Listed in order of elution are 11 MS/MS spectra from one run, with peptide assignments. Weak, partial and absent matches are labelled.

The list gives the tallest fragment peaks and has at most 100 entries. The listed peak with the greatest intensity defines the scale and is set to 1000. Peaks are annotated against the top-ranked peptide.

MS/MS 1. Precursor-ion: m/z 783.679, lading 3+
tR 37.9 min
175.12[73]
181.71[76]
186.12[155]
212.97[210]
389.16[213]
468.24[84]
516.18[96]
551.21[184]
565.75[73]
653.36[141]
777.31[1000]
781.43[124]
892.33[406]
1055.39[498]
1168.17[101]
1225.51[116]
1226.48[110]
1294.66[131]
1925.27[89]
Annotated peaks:
551.21,y4
777.31,y6 +PE
389.16,y6 2+
892.33,y7 +D
1055.39,y8 +Y
1225.51,y10 +GL
186.12,b2 +GK
653.36,b7
781.43,b8 +Q
1294.66,b13
468.24,internal-PEGAI
516.18,internal-DPEC(pam)
Shortlist:
- GKPEGAIQNNDGLYDPEC(pam)DDK (prob. 90%)
Modifications: propionamide on C18; Matched intensity: 81%; Protein: Epithelial cell adhesion molecule (EPCAM, Q3T0L5); Residues the ladder does not order: G1-K2, P3-I7, N9-D11, G12-L13, P16-E17, C18-K21

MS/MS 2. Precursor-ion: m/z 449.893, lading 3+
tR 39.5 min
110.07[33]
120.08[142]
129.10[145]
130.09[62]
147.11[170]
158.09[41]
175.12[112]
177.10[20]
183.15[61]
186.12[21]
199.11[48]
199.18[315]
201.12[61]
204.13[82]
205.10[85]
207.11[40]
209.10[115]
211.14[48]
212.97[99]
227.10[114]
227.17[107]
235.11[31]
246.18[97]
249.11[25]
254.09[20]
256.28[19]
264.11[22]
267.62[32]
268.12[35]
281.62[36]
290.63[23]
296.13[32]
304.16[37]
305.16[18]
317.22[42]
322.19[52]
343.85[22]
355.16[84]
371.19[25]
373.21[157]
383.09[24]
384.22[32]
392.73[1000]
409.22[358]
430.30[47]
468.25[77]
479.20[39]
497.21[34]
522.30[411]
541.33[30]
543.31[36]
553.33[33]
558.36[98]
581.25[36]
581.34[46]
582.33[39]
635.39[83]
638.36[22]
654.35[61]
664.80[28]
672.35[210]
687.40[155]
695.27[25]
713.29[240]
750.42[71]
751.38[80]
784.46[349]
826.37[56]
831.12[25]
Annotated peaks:
175.12,y1 +R
322.19,y2 +F
409.22,y3 +S
522.30,y4 +I
635.39,y5 +I
750.42,y6 +D
209.10,b2 +AH
296.13,b3 +S
497.21,b5 +NS
249.11,b5 2+
713.29,b7 +TD
826.37,b8 +I
158.09,y1-NH3
305.16,y2-NH3
479.20,b5-H2O
290.63,b6-H2O 2+
695.27,b7-H2O
110.07,immonium H
120.08,immonium F
Shortlist:
- AHSNSTDIISFR (prob. 99%)
Modifications: none; Matched intensity: 30%; Protein: Alanine--glyoxylate aminotransferase 2, mitochondrial (AGXT2, Q17QF0); Residues the ladder does not order: A1-H2, N4-S5

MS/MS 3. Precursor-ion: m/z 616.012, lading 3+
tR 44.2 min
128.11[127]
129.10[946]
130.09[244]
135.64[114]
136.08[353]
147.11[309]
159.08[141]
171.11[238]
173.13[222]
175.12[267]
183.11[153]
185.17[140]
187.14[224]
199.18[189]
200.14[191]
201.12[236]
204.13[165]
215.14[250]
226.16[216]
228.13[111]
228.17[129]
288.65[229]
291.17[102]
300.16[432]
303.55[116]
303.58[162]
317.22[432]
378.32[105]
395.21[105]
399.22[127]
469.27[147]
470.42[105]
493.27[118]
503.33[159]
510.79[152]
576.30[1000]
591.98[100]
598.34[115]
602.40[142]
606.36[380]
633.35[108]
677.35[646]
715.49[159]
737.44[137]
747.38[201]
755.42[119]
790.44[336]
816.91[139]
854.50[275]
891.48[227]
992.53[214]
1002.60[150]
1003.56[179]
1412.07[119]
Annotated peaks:
147.11,y1 +K
204.13,y2 +G
291.17,y3 +S
576.30,y6 +PTS
288.65,y6 2+
677.35,y7 +T
790.44,y8 +L
891.48,y9 +T
992.53,y10 +T
228.17,b2 +VK
755.42,b7
854.50,b8 +V
129.10,y1-H2O
130.09,y1-NH3
469.27,b9-H2O 2+
300.16,internal-TPT
399.22,internal-PTVT
Shortlist:
- VKLESPTVTTLTPTSSGK (prob. 99%)
Modifications: none; Matched intensity: 46%; Protein: Pyrroline-5-carboxylate reductase 2 (PYCR2, Q17QJ7); Residues the ladder does not order: V1-K2, L3-T7, P13-S15
Looks chimeric with: QVTDALVSLRK/2 at m/z 615.36, with b2 228.13, y4 503.33, y5 602.40, y6 715.49, y9 1002.60

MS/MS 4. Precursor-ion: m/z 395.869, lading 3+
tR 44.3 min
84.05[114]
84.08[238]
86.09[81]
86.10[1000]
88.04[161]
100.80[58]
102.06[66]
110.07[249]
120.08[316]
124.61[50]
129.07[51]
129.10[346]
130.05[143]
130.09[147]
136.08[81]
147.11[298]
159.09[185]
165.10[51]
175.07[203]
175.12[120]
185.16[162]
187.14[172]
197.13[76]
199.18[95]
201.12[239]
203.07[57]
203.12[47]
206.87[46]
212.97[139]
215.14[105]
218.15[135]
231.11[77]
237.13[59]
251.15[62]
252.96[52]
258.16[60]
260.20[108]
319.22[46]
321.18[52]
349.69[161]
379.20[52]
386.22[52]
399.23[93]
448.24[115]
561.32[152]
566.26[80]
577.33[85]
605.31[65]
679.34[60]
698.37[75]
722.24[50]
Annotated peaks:
147.11,y1 +K
218.15,y2 +A
448.24,y4 +TE
561.32,y5 +I
698.37,y6 +H
349.69,y6 2+
399.23,y7 2+ +V
203.07,b2 +DS
129.10,y1-H2O
130.09,y1-NH3
201.12,y2-NH3
88.04,a1
175.07,a2
187.14,internal-IT-CO
197.13,internal-IT-H2O
215.14,internal-IT
237.13,internal-VH
251.15,internal-HI
84.05,immonium E-H2O
84.08,immonium K-NH3
86.10,immonium L/I
102.06,immonium E
110.07,immonium H
159.09,immonium W
Shortlist:
- DSWVHITEAK (prob. 99%)
Modifications: none; Matched intensity: 66%; Protein: Guanine nucleotide exchange factor VAV2 (VAV2, F1N6T8); Residues the ladder does not order: D1-S2, T7-E8

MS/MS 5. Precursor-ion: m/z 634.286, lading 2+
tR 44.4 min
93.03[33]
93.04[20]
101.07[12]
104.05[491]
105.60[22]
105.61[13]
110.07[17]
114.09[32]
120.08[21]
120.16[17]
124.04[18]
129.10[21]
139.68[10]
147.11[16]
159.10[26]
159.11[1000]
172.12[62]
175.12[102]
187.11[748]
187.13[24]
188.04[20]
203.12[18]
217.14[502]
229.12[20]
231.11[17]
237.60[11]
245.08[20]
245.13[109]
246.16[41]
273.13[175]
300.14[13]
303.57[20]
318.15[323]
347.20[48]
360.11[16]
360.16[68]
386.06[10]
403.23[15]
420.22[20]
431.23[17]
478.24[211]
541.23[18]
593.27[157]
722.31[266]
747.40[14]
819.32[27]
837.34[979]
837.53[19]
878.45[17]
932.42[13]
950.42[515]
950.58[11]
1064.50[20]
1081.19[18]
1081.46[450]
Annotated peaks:
175.12,y1 +R
246.16,y2 +A
347.20,y3 +T
478.24,y4 +M
593.27,y5 +D
722.31,y6 +E
837.34,y7 +D
950.42,y8 +I
1081.46,y9 +M
541.23,y9 2+
187.11,b2 +SV
318.15,b3 +M
431.23,b4 +I
819.32,y7-H2O
300.14,b3-H2O
159.11,a2
403.23,a4
203.12,internal-VM-CO
217.14,internal-MI-CO
229.12,internal-ID
231.11,internal-VM
245.08,internal-DE
245.13,internal-MI
360.16,internal-MID
104.05,immonium M
Shortlist:
- SVMIDEDMTAR (prob. 99%)
Modifications: none; Matched intensity: 89%; Protein: Scaffold protein ILK (ILK, Q3SWY2); Residues the ladder does not order: S1-V2

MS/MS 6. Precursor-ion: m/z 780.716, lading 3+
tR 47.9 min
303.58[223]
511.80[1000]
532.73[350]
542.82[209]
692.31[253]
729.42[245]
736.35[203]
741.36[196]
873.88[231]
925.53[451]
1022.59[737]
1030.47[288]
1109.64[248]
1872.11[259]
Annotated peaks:
729.42,y6
925.53,y8 +PV
1022.59,y9 +P
511.80,y9 2+
1109.64,y10 +S
692.31,b7
Shortlist:
- THSHSAAYGTSMSPPVAEQIIR (prob. 60%)
- anything else (prob. 40%)

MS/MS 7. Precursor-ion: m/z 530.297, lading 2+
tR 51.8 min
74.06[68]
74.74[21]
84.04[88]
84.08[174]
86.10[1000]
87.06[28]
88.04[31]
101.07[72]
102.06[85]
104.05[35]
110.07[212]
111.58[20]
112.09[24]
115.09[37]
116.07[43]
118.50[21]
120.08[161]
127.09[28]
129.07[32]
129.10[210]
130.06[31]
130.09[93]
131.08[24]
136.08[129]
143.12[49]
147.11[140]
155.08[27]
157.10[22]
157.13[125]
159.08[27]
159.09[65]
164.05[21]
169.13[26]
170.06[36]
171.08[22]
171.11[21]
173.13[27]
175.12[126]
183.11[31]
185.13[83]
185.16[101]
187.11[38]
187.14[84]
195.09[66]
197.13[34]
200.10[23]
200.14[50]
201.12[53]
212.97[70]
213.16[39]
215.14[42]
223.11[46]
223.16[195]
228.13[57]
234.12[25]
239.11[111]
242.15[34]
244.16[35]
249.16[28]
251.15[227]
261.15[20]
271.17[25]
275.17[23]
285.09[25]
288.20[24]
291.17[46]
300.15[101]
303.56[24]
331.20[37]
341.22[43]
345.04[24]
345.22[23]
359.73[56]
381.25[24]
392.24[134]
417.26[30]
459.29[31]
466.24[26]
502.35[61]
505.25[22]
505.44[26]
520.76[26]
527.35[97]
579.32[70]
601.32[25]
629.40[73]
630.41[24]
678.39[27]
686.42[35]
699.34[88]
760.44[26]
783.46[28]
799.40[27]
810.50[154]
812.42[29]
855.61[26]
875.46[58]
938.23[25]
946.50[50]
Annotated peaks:
147.11,y1 +K
275.17,y2 +Q
459.29,y4 +AL
629.40,y6 +VA
760.44,y7 +M
875.46,y8 +D
946.50,y9 +A
185.13,b2 +LA
300.15,b3 +D
129.10,y1-H2O
130.09,y1-NH3
157.13,a2
242.15,internal-VAA
84.04,immonium Q-NH3
84.08,immonium K-NH3
86.10,immonium L/I
88.04,immonium D
101.07,immonium Q
104.05,immonium M
Shortlist:
- LADMVAALQK (prob. 99%)
Modifications: none; Matched intensity: 37%; Protein: FYVE and coiled-coil domain autophagy adaptor 1 (FYCO1, A0AAA9SH98); Residues the ladder does not order: V5-A6, A7-L8

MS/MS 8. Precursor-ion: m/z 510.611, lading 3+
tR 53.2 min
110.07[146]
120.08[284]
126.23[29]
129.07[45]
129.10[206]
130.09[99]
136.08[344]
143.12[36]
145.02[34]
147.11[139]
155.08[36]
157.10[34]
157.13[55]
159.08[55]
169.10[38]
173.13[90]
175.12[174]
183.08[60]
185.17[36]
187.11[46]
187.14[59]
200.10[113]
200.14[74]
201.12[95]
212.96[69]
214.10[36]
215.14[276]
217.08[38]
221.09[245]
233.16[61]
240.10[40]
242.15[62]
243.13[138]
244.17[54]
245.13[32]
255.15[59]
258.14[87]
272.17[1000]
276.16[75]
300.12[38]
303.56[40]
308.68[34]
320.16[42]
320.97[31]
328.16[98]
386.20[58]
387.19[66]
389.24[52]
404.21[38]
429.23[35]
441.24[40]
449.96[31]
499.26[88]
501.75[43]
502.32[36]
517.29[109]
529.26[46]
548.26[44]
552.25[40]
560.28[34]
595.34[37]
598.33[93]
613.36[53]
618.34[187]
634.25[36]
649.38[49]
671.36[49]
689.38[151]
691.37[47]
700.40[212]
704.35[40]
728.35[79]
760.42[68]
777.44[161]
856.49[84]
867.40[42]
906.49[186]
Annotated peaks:
147.11,y1 +K
276.16,y2 +E
404.21,y3 +Q
517.29,y4 +L
618.34,y5 +T
689.38,y6 +A
200.10,b2 +AQ
328.16,b3 +Q
441.24,b4 +L
728.35,b7 +ATD
129.10,y1-H2O
130.09,y1-NH3
258.14,y2-H2O
386.20,y3-H2O
387.19,y3-NH3
671.36,y6-H2O
183.08,b2-NH3
Shortlist:
- AQQLATDLATLQEK (prob. 99%)
Modifications: none; Matched intensity: 23%; Protein: Nuclear mitotic apparatus protein 1 (NUMA1, A0ABI0P0E9); Residues the ladder does not order: A1-Q2, A5-D7

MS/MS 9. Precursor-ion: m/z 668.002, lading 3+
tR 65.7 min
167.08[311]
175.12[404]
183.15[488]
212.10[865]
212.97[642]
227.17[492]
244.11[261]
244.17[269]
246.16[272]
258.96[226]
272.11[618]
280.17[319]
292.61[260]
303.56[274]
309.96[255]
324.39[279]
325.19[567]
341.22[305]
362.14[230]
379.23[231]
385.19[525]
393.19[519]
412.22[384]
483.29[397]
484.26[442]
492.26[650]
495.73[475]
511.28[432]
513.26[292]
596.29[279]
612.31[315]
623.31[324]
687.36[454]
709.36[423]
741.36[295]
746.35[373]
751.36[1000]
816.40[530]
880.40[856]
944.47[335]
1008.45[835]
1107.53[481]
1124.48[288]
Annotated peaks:
175.12,y1 +R
246.16,y2 +A
393.19,y3 +M(ox)
492.26,y4 +V
623.31,y5 +M
751.36,y7 +GA
880.40,y8 +E
1008.45,y9 +Q
1107.53,y10 +V
746.35,y13 2+ +PC(pam)I
511.28,b5
687.36,y7-CH4SO
816.40,y8-CH4SO
495.73,y9-H2O 2+
483.29,a5
325.19,internal-PNL
341.22,internal-IVQ
385.19,internal-LPC(pam)
412.22,internal-SPNL
484.26,internal-PC(pam)IV
612.31,internal-PC(pam)IVQ
741.36,internal-PC(pam)IVQE
Shortlist:
- VSPNLPC(pam)IVQEGAMVM(ox)AR (prob. 99%)
Modifications: propionamide on C7 and oxidation on M16; Matched intensity: 59%; Protein: Pyrroline-5-carboxylate reductase 3 (PYCR3, Q58D08); Residues the ladder does not order: V1-L5, P6-I8, G12-A13

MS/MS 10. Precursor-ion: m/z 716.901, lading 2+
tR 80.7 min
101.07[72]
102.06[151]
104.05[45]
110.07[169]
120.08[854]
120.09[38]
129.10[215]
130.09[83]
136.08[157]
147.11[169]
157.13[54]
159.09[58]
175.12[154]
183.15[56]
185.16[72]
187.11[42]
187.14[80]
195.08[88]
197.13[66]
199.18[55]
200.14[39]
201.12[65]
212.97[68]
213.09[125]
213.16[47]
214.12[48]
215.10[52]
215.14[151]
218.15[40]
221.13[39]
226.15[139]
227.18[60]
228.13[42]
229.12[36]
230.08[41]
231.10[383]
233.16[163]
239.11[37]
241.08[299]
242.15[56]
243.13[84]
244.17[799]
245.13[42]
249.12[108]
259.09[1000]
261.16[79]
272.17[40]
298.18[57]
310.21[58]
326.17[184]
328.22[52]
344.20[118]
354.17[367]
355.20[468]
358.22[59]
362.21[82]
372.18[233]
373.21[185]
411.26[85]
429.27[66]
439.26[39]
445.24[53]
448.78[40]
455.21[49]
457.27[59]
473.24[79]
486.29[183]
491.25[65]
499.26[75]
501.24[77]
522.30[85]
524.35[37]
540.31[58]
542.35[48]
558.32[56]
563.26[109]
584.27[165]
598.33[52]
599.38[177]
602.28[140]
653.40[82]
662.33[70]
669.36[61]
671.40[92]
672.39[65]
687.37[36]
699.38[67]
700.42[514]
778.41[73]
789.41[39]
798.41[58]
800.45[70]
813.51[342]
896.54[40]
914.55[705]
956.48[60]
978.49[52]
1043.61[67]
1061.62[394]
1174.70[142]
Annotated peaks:
147.11,y1 +K
244.17,y2 +P
373.21,y3 +E
486.29,y4 +I
599.38,y5 +L
700.42,y6 +T
813.51,y7 +L
914.55,y8 +T
1061.62,y9 +F
1174.70,y10 +L
259.09,b2 +EE
372.18,b3 +L
129.10,y1-H2O
130.09,y1-NH3
226.15,y2-H2O
355.20,y3-H2O
896.54,y8-H2O
448.78,y8-H2O 2+
1043.61,y9-H2O
522.30,y9-H2O 2+
241.08,b2-H2O
354.17,b3-H2O
501.24,b4-H2O
602.28,b5-H2O
102.06,a1
231.10,a2
187.14,internal-TL-CO
197.13,internal-TL-H2O
199.18,internal-LI-CO
215.14,internal-TL
221.13,internal-FT-CO
227.18,internal-LI
233.16,internal-LF-CO
243.13,internal-EL
249.12,internal-FT
261.16,internal-LF
310.21,internal-LTL-H2O
328.22,internal-LTL
344.20,internal-LFT-H2O
362.21,internal-LFT
429.27,internal-TLTL
491.25,internal-ELFT
120.08,immonium F
Shortlist:
- EELFTLTLIEPK (prob. 99%)
Modifications: none; Matched intensity: 71%; Protein: PDZ domain-containing protein GIPC2 (GIPC2, Q1JQD4); Residues the ladder does not order: none

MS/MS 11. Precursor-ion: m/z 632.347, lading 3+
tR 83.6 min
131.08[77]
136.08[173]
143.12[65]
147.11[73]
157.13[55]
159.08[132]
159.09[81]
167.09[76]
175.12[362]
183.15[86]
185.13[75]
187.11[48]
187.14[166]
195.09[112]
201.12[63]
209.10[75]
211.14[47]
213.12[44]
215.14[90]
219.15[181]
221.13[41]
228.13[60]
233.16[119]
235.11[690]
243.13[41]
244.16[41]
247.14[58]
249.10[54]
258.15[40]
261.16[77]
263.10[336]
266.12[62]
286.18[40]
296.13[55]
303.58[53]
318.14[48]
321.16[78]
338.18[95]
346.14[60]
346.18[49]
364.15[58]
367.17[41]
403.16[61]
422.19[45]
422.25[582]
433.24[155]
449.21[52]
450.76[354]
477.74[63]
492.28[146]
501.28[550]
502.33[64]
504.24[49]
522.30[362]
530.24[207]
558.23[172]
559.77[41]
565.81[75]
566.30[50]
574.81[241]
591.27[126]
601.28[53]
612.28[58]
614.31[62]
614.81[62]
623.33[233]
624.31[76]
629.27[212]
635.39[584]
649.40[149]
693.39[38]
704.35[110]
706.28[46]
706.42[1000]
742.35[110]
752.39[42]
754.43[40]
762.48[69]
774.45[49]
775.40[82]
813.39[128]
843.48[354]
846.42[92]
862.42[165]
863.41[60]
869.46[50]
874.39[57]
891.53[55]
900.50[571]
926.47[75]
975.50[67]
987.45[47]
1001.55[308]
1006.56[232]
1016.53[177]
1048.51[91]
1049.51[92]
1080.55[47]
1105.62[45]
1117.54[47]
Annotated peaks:
147.11,y1 +K
131.08,y2 2+ +N
504.24,y4 +DQ
591.27,y5 +S
704.35,y6 +L
775.40,y7 +A
862.42,y8 +S
975.50,y9 +I
261.16,b2 +FL
433.24,b4 +TA
693.39,b6 +FL
774.45,b7-H2O
233.16,a2
Shortlist:
- FLTAFLVQISALSDQNK (prob. 90%)
Modifications: none; Matched intensity: 9%; Protein: Rho GTPase activating protein 1 (ARHGAP1, A0AAA9SMB1); Residues the ladder does not order: F1-L2, T3-A4, F5-L6, V7-Q8, D14-Q15

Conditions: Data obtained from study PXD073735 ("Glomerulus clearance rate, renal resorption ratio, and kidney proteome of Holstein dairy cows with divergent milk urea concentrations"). Species sampled: Bos taurus. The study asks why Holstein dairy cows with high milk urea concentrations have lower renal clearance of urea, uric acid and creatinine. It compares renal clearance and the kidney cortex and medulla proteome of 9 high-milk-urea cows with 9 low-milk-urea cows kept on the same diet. Sample conditions: strain: German Holstein; material: kidney cortex and medulla; medium: total mixed ration, 15% crude protein. Digest: trypsin. Measurements were performed with Q Exactive HF as the instrument.